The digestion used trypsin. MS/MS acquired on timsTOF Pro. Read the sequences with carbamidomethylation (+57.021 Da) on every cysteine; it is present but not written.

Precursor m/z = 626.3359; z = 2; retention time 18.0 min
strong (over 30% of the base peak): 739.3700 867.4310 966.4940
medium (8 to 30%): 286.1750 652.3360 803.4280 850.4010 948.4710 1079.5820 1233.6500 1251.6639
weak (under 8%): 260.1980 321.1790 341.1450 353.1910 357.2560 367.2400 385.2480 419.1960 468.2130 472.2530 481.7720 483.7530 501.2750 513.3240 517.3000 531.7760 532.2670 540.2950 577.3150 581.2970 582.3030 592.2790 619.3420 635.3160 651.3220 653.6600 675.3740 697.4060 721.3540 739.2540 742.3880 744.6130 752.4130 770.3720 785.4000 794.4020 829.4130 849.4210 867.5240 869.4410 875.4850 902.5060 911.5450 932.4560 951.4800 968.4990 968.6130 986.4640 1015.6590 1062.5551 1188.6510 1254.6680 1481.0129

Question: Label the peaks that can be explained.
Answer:
* 321.18 = y3
* 468.21 = y4
* 581.30 = y5
* 652.34 = y6
* 739.37 = y7
* 867.43 = y8
* 966.49 = y9
* 483.75 = y9++
* 1079.58 = y10
* 540.30 = y10++
* 286.18 = b3
* 385.25 = b4
* 517.30 = y5-CH4SO
* 635.32 = y6-NH3
* 675.37 = y7-CH4SO
* 721.35 = y7-H2O
* 803.43 = y8-CH4SO
* 849.42 = y8-H2O
* 850.40 = y8-NH3
* 1062.56 = y10-NH3
* 531.78 = y10-NH3++
* 367.24 = b4-H2O
* 1251.66 = precursor
* 419.20 = SALM[+15.9949] internal

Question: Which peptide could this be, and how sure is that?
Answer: {"TALVQSALM[+15.9949]SSK": "99%"}

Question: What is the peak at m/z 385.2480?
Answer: It is b4 at m/z 385.2480: the first 4 residues (TALV), charge 1+.